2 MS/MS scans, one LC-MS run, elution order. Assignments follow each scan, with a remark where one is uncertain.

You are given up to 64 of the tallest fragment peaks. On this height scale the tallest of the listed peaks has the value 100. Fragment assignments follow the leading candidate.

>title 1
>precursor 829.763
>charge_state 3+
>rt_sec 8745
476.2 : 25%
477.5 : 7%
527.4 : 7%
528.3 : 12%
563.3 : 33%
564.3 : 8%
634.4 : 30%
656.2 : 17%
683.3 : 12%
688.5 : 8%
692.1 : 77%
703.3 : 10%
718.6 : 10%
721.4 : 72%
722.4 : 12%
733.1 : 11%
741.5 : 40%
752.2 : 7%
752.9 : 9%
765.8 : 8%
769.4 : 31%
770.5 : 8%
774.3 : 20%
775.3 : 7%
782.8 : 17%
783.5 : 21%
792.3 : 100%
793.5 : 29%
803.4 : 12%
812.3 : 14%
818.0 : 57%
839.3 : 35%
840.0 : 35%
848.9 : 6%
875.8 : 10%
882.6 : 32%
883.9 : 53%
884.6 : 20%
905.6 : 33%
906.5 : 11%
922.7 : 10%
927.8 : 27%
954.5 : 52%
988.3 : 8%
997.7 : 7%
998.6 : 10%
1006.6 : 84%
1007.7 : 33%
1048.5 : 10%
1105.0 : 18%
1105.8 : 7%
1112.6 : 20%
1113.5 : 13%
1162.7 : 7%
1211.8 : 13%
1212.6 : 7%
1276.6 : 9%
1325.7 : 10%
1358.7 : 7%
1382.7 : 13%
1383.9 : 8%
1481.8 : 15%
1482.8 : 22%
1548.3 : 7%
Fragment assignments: 563.3 -> y5+, 634.4 -> y6+ +A, 721.4 -> y7+ +S, 905.6 -> y9+ +LA, 1006.6 -> y10+ +T, 1105.8 -> y11+ +V, 1162.7 -> y12+ +G, 1276.6 -> y13+ +N, 688.5 -> y14++ +V, 803.4 -> y16++ +DD, 528.3 -> b4+, 656.2 -> b5+ +Q, 769.4 -> b6+ +I, 882.6 -> b7+ +I, 1112.6 -> b9+ +DD, 1211.8 -> b10+ +V, 1325.7 -> b11+ +N, 1382.7 -> b12+ +G, 692.1 -> b12++, 1481.8 -> b13+ +V, 741.5 -> b13++, 883.9 -> b16++ +TLA, 927.8 -> b17++ +S, 703.3 -> y7-H2O+, 1358.7 -> y14-NH3+, 792.3 -> y8+ or b14++, 564.3 -> y5+ isotope, 722.4 -> y7+ isotope, 770.5 -> b6+ isotope, 906.5 -> y9+ isotope, 1007.7 -> y10+ isotope, 1212.6 -> b10+ isotope
Best hit: [+43.0058]-HIYAQIIDDVNGVTLASASTLDK
Match confidence: 70%
Alternative assignments: something unlisted 30%

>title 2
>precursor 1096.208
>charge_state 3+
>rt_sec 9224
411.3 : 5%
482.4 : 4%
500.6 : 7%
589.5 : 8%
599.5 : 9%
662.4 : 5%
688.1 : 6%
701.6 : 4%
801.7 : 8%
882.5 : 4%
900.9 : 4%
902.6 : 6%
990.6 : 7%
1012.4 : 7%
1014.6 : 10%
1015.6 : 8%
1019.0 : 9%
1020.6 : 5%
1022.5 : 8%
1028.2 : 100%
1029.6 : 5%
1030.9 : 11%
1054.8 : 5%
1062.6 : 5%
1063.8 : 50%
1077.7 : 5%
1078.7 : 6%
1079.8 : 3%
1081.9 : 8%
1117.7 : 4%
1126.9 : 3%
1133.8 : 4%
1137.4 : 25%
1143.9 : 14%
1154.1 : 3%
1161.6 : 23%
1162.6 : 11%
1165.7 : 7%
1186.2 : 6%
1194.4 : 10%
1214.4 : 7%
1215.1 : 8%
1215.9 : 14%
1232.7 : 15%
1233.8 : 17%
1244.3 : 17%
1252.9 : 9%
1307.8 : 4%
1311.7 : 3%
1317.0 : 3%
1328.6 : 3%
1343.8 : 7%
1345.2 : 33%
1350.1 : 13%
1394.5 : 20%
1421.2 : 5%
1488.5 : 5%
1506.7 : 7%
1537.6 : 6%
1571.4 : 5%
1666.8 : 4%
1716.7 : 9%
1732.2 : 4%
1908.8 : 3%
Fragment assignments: 589.5 -> y5+, 801.7 -> y7+ +IV, 902.6 -> y8+ +T, 1030.9 -> y9+ +Q, 1143.9 -> y10+ +L, 1343.8 -> y12+ +EA, 1028.2 -> y19++, 1063.8 -> y20++ +A, 1137.4 -> y21++ +F, 1165.7 -> y22++ +G, 1194.4 -> y23++ +G, 1394.5 -> y27++, 1537.6 -> y30++ +NTA, 599.5 -> b6+, 1014.6 -> b11+, 1161.6 -> b12+ +F, 1232.7 -> b13+ +A, 1350.1 -> b27++, 1126.9 -> y10-NH3+, 1054.8 -> y20-H2O++, 411.3 -> b4-H2O+, 482.4 -> b5-H2O+, 882.5 -> b9-H2O+, 1311.7 -> b14-H2O+, 1015.6 -> b11+ isotope, 1162.6 -> b12+ isotope
Best hit: [+43.0058]-GLNTAVGDEGGFAPNLGSNEEALQTIVEAIEK
Match confidence: 85%
Alternative assignments: something unlisted 15%
Backbone bonds with an ion: 14 of 31; Source protein: Enolase (eno, P37869)

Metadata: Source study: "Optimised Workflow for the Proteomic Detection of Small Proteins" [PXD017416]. The specimen is from Bacillus subtilis subsp. subtilis str. 168. Conditions of this sample: strain: 168 trp+; material: cells; extract: Lys-C digest; method: LTQ Orbitrap Elite, CID. Peptides were fragmented with CID. Fragments were measured at unit resolution, so match them within 0.5 m/z.